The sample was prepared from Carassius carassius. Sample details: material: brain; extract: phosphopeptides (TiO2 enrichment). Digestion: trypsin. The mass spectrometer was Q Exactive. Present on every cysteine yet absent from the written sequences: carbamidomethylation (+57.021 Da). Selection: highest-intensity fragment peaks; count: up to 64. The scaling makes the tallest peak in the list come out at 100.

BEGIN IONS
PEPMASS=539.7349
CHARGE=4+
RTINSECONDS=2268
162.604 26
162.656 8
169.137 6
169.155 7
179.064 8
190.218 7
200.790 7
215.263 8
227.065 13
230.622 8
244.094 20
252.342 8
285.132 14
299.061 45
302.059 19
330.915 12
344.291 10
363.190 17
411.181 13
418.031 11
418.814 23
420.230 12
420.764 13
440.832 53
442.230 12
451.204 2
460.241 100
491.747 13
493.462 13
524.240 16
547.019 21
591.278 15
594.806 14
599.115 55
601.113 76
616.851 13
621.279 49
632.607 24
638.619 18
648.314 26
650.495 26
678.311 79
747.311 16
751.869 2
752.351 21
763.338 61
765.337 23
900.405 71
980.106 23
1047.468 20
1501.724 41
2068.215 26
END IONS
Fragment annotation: y3 +CLK = 420.230 | y5 +NN = 648.314 | y6 +D = 763.338 | y7 +H = 900.405 | y8 +F = 1047.468 | y8^2+ = 524.240 | y10^2+ +GH = 621.279 | y12 +FL = 1501.724 | b2 +DQ = 244.094 | b2-NH3 = 227.065
Interpretation: DQCNHFLGHFHDNNCLK, very high
Modified residues: only the fixed ones
Elemental formula: C91H130N30O28S2
Calculated mass: 2154.9112 Da
Bonds covered: 8 of 16
Source protein: GDNF family receptor alpha-4-like (LOC113112895, A0A6P6QNA8)
Protein positions: 316-332